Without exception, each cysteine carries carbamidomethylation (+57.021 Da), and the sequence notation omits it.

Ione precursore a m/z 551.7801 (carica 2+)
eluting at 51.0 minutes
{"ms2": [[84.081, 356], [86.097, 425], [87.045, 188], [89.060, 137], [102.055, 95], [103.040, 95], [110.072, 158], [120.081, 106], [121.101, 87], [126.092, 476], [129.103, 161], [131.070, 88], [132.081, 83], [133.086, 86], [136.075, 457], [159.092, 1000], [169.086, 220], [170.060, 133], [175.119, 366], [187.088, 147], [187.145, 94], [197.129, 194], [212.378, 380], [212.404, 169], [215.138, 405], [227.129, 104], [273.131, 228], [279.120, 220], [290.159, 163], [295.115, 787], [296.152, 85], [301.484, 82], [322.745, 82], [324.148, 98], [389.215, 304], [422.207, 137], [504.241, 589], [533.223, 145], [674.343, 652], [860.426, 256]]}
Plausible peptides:
* ELWK(+42.01)DVDR, 0.99
Calculated mass: 1101.5455 Da
Error: +0.2 ppm
Matched intensity: 47%
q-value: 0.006
Neutral mass: 1101.546 Da
Specificity: one end was not made by the enzyme
Residues whose order the peaks leave open: E1-L2, V6-D7
Peak identities: 86.097 immonium L/I | 102.055 a1 | 126.092 immonium K(ac)-NH3 | 159.092 immonium W | 175.119 y1 | 215.138 a2 | 389.215 y3 | 422.207 y6-NH3(2+) | 504.241 y4 | 674.343 y5 | 860.426 y6

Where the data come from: Sample origin: Homo sapiens. Recorded for this sample: strain: SGBS; material: differentiating adipocytes (cells); treatment: adipogenic differentiation; extract: acetyl-lysine immunoaffinity enriched peptides. Protease used: trypsin. Which instrument? Q Exactive HF.